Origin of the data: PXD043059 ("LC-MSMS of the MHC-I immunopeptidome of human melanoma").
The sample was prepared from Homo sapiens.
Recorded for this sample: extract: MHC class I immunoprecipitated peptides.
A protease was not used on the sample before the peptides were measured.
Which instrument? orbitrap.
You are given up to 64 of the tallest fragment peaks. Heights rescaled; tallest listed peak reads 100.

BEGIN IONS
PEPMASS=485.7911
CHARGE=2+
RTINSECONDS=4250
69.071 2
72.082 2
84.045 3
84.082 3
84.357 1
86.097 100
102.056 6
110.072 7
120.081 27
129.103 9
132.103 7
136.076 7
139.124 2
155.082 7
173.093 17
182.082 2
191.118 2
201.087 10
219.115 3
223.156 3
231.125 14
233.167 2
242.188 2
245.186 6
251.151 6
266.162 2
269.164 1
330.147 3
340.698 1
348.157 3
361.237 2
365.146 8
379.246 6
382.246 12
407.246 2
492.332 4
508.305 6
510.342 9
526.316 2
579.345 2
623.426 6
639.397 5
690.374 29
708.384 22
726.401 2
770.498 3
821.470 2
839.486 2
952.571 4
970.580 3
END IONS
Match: EAFLKHIL
Estimated confidence: very high, 99%
Modifications: none | Elemental formula: C47H75N11O11 | Precursor error: +3.0 ppm | Intensity explained: 72% | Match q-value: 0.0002 | Protein match: Myosin light chain 6B (MYL6B, P14649) | Species: Homo sapiens | Measured neutral mass: 969.568 Da | Order taken from the database: E1-A2
Matched peaks:
  86.097 immonium L/I
  120.081 immonium F
  708.384 b6-H2O
  173.093 a2
  382.246 y3
  201.087 b2
  510.342 y4
  110.072 immonium H
  132.103 y1
  251.151 int. HI
  245.186 y2
  102.056 a1
  623.426 y5
  379.246 int. LKH
  492.332 y4-H2O
  348.157 b3
  84.045 immonium E-H2O
  84.082 immonium K-NH3
  223.156 int. HI-CO
  770.498 y6
  330.147 b3-H2O
  970.580 parent
  219.115 int. AF
  526.316 int. FLKH
  191.118 int. AF-CO
  242.188 int. LK
  266.162 int. KH
  821.470 b7-H2O
  839.486 b7
  726.401 b6